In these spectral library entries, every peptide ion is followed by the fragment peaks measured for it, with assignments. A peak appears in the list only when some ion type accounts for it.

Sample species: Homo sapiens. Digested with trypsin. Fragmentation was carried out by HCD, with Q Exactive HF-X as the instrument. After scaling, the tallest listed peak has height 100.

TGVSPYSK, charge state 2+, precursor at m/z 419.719
mass 60.045; I 9.2; annotation imm S | mass 70.066; I 67.0; annotation imm P | mass 72.082; I 100.0; annotation imm V | mass 74.061; I 94.5; annotation a1 | mass 84.082; I 70.5; annotation imm K-NH3 | mass 101.108; I 6.4; annotation imm K | mass 129.102; I 97.8; annotation y1-H2O | mass 130.087; I 42.4; annotation y1-NH3 | mass 131.082; I 19.8; annotation a2 | mass 136.076; I 54.3; annotation imm Y |
mass 147.114; I 29.3; annotation y1 | mass 159.077; I 39.4; annotation b2 | mass 234.145; I 19.6; annotation y2 | mass 494.260; I 21.5; annotation y4 | mass 581.294; I 25.8; annotation y5 | mass 680.360; I 6.8; annotation y6 | mass 737.380; I 6.6; annotation y7
P(correct): 99%